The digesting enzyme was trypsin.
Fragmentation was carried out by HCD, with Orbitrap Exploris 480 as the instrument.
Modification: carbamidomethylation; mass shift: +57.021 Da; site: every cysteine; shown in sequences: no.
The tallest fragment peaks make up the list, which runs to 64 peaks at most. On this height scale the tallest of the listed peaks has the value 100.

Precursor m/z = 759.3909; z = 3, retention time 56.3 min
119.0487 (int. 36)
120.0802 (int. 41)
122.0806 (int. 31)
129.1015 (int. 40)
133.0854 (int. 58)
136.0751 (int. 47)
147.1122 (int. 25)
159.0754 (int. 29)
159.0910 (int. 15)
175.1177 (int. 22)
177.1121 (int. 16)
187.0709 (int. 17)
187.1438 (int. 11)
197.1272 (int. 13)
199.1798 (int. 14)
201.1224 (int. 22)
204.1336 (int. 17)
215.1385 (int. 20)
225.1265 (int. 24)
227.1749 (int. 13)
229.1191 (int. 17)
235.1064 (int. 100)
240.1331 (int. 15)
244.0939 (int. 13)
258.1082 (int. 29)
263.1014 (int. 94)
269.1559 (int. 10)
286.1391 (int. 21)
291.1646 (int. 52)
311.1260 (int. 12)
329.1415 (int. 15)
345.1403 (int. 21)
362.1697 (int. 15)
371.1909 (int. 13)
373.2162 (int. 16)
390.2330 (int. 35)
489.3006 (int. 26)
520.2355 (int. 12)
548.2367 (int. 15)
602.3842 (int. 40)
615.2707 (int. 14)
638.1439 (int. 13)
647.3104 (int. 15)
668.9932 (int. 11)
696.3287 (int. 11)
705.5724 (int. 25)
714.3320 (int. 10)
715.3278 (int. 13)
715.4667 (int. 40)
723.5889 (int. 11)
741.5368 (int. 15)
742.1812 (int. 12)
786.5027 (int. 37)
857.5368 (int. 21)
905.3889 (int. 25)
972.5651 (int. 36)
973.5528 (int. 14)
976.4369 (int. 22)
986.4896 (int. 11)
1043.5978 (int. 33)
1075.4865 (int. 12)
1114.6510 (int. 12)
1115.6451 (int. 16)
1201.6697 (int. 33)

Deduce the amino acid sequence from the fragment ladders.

Converting the precursor at m/z 759.3909 (3+) to neutral mass gives 2275.151 Da.

y series, read from the C-terminus, starting from water plus a proton (19.018):
y1 147.1122: +128.0944 = K
y2 204.1336: +57.0214 = G
y3 291.1646: +87.0310 = S
y4 390.2330: +99.0684 = V
y5 489.3006: +99.0676 = V
y6 602.3842: +113.0836 = L/I
y7 715.4667: +113.0825 = L/I
y8 786.5027: +71.0360 = A
y9 857.5368: +71.0341 = A
y10 972.5651: +115.0283 = D
y11 1043.5978: +71.0327 = A
y12 1114.6510: +71.0532 = A
y13 1201.6697: +87.0187 = S
Taking the last y ion from MH+ leaves 1074.49 = an unread stretch

b ions: N-terminus first, starting mass one proton (1.007):
b2 263.1014: +262.0941 = possibly D + F, or M + M
b3 362.1697: +99.0683 = V
b(n) 548.2367: +186.0670 = possibly W, or A + D, or E + G
b(n) 647.3104: +99.0737 = V
b(n) 905.3889: +258.0785 = a gap consistent with E + E
b(n) 1075.4865: +170.0976 = possibly A + V, or G + L/I

The steps fix [262.0941]V[186.0670]V[258.0785][170.0976]SAADAALLVVSGK, where a mass stands for residues that they leave open. Each L may be isoleucine.

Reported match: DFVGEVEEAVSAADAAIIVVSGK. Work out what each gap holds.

Gap 262.0941 -> DF (262.095)
Gap 186.0670 -> GE (186.064)
Gap 258.0785 -> EE (258.085)
Gap 170.0976 -> AV (170.106)
The whole peptide comes to 2275.158 Da, against 2275.151 measured.

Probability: 99%
Peaks accounted for: 120.08 = imm. F; 129.10 = y1-H2O; 147.11 = y1; 159.08 = int SA; 187.07 = int GE; 199.18 = int II-CO; 201.12 = int EV-CO; 204.13 = y2; 227.17 = int II; 229.12 = int EV; 235.11 = a2; 258.11 = int AAD; 263.10 = b2; 286.14 = int VGE; 291.16 = y3; 329.14 = int AADA; 345.14 = int SAAD; 362.17 = b3; 371.19 = int DAAI; 390.23 = y4; 489.30 = y5; 520.24 = a5; 548.24 = b5; 602.38 = y6; 647.31 = b6; 715.47 = y7; 786.50 = y8; 857.54 = y9; 905.39 = b8; 972.57 = y10; 1043.60 = y11; 1075.49 = b10; 1114.65 = y12; 1115.65 = y12 isotope; 1201.67 = y13